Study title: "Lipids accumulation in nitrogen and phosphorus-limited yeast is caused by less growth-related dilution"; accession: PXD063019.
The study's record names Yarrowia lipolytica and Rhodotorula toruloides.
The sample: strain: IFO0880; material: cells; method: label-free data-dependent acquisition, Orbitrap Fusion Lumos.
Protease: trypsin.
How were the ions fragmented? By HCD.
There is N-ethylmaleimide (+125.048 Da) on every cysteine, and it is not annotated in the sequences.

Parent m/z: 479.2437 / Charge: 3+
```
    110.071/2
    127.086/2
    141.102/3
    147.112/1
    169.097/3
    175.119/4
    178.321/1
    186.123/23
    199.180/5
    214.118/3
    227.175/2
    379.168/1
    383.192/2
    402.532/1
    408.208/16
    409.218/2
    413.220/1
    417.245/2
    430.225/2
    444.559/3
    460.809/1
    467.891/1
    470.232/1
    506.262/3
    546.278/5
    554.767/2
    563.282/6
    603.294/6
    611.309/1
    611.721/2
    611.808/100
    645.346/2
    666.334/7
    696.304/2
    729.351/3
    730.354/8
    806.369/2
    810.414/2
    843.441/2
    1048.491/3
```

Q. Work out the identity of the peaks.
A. 175.12 is y(1) +R | 417.25 is y(3) +LE | 413.22 is y(6) 2+ +HRD | 506.26 is y(7) 2+ +W | 563.28 is y(8) 2+ +N | 611.81 is y(9) 2+ +P | 408.21 is y(9) 3+ | 214.12 is b(2) +NV | 554.77 is y(8)-NH3 2+ | 603.29 is y(9)-NH3 2+ | 186.12 is a(2) | 806.37 is internal-PNWHRD | 110.07 is immonium H

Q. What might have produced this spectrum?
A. NVPNWHRDLER
ID confidence: 0.99
Alternatives: -